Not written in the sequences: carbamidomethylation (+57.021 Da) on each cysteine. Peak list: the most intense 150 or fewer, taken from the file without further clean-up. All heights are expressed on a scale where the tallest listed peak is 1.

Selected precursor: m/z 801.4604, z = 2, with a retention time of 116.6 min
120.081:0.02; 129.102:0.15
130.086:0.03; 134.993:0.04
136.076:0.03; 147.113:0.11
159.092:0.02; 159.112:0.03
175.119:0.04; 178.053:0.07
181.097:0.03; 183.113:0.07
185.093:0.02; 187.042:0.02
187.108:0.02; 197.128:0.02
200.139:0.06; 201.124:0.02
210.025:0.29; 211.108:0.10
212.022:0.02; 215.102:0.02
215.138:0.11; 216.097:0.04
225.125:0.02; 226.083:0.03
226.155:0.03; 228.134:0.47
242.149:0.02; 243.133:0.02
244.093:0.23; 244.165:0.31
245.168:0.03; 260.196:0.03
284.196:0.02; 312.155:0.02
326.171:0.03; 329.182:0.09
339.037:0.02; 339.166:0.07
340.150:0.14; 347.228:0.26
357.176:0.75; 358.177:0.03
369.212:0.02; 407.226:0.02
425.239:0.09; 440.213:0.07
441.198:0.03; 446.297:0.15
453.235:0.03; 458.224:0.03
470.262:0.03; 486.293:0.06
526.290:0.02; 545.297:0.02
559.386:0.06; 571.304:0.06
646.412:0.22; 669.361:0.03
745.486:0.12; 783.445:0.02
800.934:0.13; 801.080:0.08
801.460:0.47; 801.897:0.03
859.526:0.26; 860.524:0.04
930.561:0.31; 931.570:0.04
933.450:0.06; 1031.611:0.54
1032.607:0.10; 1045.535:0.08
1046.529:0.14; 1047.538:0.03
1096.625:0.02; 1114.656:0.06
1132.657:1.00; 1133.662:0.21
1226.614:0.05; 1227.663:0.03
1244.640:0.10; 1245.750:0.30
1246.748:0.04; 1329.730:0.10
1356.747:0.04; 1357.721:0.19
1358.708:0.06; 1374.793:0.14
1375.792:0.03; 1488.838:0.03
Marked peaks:
- 129.102: y(1)-H2O
- 130.086: y(1)-NH3
- 147.113: y(1)
- 159.112: int VS-CO
- 183.113: int SL-H2O
- 187.108: int VS
- 197.128: int LT-H2O
- 200.139: a(2)
- 201.124: int SL
- 211.108: b(2)-NH3
- 215.138: int LT
- 216.097: int NE-CO
- 225.125: int EL-H2O
- 226.083: int NE-H2O
- 228.134: b(2)
- 243.133: int EL
- 244.093: int NE
- 260.196: y(2)
- 329.182: a(3)
- 339.166: b(3)-H2O
- 340.150: b(3)-NH3
- 347.228: y(3)
- 357.176: b(3)
- 358.177: b(3) iso1
- 446.297: y(4)
- 453.235: b(4)-NH3
- 458.224: int NELT
- 470.262: b(4)
- 559.386: y(5)
- 571.304: b(5)
- 646.412: y(6)
- 745.486: y(7)
- 801.460: p^2+
- 859.526: y(8)
- 860.524: y(8) iso1
- 930.561: y(9)
- 931.570: y(9) iso1
- 1031.611: y(10)
- 1032.607: y(10) iso1
- 1114.656: y(11)-H2O
- 1132.657: y(11)
- 1133.662: y(11) iso1
- 1245.750: y(12)
- 1246.748: y(12) iso1
- 1374.793: y(13)
- 1375.792: y(13) iso1
- 1488.838: y(14)
Proposed sequence: INELTTANVSLVSIK
Certainty: almost certain
Modifications: none | Molecular formula: C70H124N18O24 | Calculated mass: 1600.9036 Da | Mass error: +1.7 ppm | Matched intensity: 73% | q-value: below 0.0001 | Taxon: Drosophila melanogaster | Residues whose order the peaks leave open: none

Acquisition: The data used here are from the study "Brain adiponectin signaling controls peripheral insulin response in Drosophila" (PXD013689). Source organism: Drosophila melanogaster. Conditions of this sample: material: whole larvae lysate; extract: anti-Myc immunoprecipitation. Protein digestion was performed with trypsin. Acquired on Q Exactive.